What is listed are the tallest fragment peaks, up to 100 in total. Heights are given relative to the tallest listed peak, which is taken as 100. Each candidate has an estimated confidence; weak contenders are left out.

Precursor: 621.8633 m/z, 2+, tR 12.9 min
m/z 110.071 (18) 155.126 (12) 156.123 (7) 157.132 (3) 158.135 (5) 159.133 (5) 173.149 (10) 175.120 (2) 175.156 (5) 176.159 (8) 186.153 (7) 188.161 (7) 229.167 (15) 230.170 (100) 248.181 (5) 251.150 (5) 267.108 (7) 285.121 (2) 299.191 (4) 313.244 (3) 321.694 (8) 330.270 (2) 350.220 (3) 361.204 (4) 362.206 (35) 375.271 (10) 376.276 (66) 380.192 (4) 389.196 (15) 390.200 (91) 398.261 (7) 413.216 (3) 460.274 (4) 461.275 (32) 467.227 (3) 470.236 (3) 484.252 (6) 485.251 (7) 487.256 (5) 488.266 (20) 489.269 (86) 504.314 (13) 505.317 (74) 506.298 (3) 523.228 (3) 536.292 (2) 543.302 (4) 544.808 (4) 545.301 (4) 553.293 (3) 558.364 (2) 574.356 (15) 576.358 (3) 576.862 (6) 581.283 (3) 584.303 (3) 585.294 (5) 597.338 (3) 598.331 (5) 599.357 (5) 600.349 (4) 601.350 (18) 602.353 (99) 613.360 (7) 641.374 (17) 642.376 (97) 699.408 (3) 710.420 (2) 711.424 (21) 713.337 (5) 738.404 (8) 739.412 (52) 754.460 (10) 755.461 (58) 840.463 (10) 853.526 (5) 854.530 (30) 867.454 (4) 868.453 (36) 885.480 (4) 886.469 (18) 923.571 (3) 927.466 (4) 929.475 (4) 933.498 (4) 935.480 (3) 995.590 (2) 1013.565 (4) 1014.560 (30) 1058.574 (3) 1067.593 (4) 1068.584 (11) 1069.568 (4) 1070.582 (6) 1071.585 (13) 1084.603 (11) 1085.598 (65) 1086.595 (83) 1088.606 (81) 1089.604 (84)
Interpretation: [+229.1629]-GSNLHEK[+229.1629]
Certainty: medium
Neutral mass: 1241.712 Da
Peak assignments: H immonium at 110.071; tag ion at 230.170; y1 at 376.276; internal-LHE at 380.192; a3 at 460.274; b3 at 488.266; y2 at 505.317; b4 at 601.350; y3 at 642.376; b5 at 738.404; y4 at 755.461; b6 at 867.454

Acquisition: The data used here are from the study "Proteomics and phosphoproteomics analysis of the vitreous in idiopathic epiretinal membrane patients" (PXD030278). The sample derives from Homo sapiens. Vitreous lysed with protease and phosphatase inhibitors, acetone-precipitated, trypsin-digested, TMT-labelled, high-pH RP fractionated into 9 fractions, IMAC phosphopeptide enrichment; nanoLC-MS/MS on Orbitrap Exploris 480 with FAIMS, DDA HCD. Conditions of this sample: material: vitreous humor. The enzyme used for digestion was trypsin. Recorded with HCD fragmentation (instrument: Orbitrap Exploris 480).